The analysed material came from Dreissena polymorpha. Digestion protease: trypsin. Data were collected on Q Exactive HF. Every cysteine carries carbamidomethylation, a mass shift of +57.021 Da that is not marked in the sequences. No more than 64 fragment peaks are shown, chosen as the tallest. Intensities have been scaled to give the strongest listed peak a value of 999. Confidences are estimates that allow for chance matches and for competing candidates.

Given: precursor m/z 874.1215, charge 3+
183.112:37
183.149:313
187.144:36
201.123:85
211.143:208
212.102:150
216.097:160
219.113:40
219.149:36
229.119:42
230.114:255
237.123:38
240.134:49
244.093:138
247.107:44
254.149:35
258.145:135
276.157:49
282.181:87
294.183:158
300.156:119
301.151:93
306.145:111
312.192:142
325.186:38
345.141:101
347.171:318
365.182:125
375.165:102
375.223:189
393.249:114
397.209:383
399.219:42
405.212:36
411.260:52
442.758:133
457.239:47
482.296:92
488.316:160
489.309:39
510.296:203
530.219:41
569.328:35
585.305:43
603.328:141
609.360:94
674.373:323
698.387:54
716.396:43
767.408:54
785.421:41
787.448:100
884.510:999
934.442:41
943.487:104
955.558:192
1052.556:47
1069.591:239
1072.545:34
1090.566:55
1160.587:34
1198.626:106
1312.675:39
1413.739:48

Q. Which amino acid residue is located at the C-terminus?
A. K = lysine.

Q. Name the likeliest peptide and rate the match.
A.
1) AGTYPITVSAFVTNENAPIADIVEK, 99%

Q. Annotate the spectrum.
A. 276.157 is y2, 375.223 is y3, 488.316 is y4, 603.328 is y5, 674.373 is y6, 787.448 is y7, 884.510 is y8, 442.758 is y8²⁺, 955.558 is y9, 1069.591 is y10, 1198.626 is y11, 1312.675 is y12, 1413.739 is y13, 230.114 is b3, 258.145 is y2-H2O, 1052.556 is y10-NH3, 212.102 is b3-H2O, 375.165 is b4-H2O, 585.305 is b6-H2O, 785.421 is b8-H2O, 943.487 is b10-H2O, 1090.566 is b11-H2O, 183.112 is internal TV-H2O, 183.149 is internal PI-CO, 201.123 is internal TV, 211.143 is internal PI, 216.097 is internal TN, 219.113 is internal AF, 229.119 is internal DI, 244.093 is internal NE, 282.181 is internal API, 294.183 is internal PIT-H2O, 300.156 is internal IAD, 306.145 is internal SAF, 312.192 is internal PIT, 345.141 is internal TNE, 397.209 is internal PIAD, 405.212 is internal VSAF, 411.260 is internal PITV, 510.296 is internal PIADI, 569.328 is internal PITVSA, 609.360 is internal PIADIV

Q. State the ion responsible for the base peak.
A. m/z 884.510 is due to y8, that is, the last 8 residues (PIADIVEK), charge 1+.

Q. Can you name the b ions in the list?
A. b3.